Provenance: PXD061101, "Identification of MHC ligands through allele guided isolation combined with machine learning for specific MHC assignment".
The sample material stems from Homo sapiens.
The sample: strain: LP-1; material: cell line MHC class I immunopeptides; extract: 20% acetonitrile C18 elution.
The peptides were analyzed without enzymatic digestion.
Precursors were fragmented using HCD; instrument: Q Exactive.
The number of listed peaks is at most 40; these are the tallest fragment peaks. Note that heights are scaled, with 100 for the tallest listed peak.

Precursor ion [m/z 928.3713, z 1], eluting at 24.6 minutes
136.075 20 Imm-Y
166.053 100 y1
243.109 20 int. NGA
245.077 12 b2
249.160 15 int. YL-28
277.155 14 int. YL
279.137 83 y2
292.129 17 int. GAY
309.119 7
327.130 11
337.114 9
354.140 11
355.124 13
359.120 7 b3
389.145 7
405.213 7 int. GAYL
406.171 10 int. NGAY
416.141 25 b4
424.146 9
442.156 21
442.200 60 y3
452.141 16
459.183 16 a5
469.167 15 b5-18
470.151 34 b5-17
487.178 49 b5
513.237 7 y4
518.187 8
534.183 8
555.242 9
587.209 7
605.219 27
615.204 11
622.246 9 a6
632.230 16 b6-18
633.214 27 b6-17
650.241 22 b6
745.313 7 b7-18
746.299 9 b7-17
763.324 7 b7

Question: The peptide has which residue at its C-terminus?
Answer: Methionine [M].

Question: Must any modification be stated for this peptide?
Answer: Yes, namely oxidation on M8.

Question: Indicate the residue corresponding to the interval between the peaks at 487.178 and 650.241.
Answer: The match is tyrosine (Y): gap 163.063, residue mass 163.063.

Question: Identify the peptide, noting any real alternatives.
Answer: DENGAYLM[+15.9949]
Estimated confidence: 99%
Not ruled out: none close

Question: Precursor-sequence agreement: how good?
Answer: Computed m/z 928.3717, giving -0.4 ppm error.

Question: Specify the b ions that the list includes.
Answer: b2, b3, b4, b5, b6 and b7.

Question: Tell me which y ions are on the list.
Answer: y1, y2, y3 and y4.